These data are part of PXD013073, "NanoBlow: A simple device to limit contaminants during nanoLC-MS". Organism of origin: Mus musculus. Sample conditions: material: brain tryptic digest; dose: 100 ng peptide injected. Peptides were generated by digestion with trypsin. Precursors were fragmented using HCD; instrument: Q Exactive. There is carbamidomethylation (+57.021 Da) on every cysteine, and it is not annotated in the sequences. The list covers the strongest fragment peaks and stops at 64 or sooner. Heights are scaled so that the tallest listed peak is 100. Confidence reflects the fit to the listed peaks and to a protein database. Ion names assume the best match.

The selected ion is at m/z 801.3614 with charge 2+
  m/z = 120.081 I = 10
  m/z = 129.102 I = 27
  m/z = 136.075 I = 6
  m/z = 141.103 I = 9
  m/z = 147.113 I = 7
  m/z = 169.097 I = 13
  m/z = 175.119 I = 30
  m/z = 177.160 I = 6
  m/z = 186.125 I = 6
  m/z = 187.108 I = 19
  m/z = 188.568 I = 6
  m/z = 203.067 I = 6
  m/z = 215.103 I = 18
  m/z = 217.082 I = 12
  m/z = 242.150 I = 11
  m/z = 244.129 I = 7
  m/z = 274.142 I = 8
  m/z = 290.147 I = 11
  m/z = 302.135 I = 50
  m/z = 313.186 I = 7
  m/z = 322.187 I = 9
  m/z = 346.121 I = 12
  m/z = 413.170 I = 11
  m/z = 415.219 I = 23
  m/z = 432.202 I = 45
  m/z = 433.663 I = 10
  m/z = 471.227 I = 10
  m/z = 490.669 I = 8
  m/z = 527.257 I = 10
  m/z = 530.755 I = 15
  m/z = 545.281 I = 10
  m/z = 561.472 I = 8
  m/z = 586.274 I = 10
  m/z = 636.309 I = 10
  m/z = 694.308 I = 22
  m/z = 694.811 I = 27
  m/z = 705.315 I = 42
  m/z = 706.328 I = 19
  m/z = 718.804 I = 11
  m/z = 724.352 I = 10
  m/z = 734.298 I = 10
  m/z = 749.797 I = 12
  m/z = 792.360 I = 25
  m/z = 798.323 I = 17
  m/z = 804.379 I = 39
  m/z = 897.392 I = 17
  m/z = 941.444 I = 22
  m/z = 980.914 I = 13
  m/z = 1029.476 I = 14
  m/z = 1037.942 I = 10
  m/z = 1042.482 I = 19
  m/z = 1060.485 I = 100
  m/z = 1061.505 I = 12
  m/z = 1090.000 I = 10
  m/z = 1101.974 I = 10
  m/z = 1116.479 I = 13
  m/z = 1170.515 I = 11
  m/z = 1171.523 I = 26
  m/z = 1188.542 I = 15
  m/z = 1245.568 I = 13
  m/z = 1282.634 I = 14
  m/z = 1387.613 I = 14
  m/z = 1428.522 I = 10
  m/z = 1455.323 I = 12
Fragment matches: 175.119: y1; 187.108: a2; 215.103: b2; 217.082: internal SE; 274.142: a3; 302.135: b3; 413.170: b4-H2O; 432.202: y3; 471.227: y7++; 545.281: y4; 586.274: y9++; 694.308: y11++; 694.811: y11++ iso1; 705.315: y5; 792.360: precursor-H2O++; 798.323: b7; 804.379: y6; 897.392: b8; 941.444: y7; 1042.482: y8; 1170.515: b10; 1171.523: y9; 1387.613: y11
Sequences that fit:
* DVSEETHVCLPCR, near certain, 99%
Mods: only the fixed ones
Calculated monoisotopic mass: 1600.6974 Da
Explained intensity: 48%
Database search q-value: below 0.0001
From protein: Metabotropic glycine receptor (Gpr158, Q8C419)
Position in protein: 384-396
Stretches of unproven order: D1-V2, P11-C12